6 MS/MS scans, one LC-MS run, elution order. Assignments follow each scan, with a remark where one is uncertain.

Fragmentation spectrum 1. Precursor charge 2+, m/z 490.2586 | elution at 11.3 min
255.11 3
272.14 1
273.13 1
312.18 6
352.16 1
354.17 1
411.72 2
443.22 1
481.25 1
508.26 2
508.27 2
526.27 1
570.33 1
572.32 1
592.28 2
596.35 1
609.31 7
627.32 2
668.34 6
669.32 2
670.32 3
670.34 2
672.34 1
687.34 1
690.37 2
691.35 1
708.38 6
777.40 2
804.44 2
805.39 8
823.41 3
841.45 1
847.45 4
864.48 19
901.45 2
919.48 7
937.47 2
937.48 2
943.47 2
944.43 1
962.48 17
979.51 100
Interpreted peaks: -
Possible identities: no reliable match

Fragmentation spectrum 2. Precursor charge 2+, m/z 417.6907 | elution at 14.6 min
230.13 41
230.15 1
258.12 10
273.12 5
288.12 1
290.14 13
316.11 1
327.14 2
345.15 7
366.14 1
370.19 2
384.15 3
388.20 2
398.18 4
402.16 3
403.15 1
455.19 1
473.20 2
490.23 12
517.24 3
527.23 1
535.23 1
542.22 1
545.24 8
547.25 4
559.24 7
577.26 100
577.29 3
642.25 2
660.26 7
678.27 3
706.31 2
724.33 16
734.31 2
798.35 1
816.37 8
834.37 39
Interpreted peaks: -
Possible identities: not identified

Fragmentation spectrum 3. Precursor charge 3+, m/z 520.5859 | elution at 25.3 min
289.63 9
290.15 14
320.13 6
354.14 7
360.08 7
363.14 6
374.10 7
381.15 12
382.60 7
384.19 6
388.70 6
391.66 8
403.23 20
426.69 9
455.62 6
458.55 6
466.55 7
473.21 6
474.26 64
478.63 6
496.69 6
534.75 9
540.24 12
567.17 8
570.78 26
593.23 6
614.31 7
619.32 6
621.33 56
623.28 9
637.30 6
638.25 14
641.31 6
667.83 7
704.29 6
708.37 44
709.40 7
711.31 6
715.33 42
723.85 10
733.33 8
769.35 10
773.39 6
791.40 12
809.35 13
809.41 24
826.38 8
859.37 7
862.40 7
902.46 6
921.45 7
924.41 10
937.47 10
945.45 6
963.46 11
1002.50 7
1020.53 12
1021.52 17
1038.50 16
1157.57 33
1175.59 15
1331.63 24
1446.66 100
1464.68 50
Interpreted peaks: -
Possible identities: not identified

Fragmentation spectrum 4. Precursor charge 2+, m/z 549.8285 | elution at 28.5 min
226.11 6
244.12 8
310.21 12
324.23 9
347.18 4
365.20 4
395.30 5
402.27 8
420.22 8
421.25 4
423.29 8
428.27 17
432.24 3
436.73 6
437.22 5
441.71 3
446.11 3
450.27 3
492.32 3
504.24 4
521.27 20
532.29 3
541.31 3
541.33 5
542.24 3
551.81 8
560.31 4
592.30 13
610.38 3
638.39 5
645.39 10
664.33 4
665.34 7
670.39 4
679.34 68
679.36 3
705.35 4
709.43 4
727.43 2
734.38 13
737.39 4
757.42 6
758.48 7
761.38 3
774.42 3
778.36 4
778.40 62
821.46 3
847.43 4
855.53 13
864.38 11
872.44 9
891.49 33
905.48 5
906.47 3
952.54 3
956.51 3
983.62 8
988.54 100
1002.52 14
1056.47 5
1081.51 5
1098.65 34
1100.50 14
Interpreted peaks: 402.27 y_4, 645.39 y_6, 758.48 y_7, 855.53 y_8, 428.27 y_8++, 983.62 y_9, 492.32 y_9++, 244.12 b_2, 952.54 b_9, 226.11 b_2-H2O, 679.36 b_6-H2O, 541.31 parent-NH3++, 1098.65 parent
Possible identities: {"DKPLKDALAK": 0.85}

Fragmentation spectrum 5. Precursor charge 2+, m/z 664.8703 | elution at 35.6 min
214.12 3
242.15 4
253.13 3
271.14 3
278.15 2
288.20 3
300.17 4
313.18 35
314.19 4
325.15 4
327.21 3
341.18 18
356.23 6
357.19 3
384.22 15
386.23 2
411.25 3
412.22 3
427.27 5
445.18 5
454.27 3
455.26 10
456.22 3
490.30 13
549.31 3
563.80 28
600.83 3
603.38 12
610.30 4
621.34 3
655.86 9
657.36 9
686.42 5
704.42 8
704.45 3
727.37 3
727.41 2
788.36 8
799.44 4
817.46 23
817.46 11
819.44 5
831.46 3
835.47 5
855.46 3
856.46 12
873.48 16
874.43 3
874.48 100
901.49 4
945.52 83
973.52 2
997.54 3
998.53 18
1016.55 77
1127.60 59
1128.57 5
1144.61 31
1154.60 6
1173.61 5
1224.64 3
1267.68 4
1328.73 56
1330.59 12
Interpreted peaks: -
Possible identities: no reliable match

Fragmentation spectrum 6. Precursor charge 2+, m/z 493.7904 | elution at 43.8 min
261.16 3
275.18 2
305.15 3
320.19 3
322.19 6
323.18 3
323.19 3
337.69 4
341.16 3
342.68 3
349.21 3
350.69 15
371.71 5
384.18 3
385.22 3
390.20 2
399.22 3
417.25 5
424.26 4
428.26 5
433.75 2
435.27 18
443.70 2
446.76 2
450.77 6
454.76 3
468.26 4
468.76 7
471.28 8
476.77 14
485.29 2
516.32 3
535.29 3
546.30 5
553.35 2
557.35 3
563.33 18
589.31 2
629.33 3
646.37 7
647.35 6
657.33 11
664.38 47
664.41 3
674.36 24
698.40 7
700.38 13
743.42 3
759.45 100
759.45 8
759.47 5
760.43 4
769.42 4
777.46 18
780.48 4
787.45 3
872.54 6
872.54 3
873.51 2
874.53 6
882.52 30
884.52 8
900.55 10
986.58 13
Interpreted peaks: -
Possible identities: unknown

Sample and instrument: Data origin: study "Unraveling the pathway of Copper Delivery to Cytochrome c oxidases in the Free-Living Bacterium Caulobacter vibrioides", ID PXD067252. organism=Caulobacter vibrioides NA1000. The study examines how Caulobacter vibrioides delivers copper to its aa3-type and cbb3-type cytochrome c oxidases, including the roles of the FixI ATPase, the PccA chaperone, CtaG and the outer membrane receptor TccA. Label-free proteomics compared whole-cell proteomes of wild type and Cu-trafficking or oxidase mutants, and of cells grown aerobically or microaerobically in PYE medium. The peptides come from proteins digested with trypsin. MS/MS acquired on timsTOF Pro.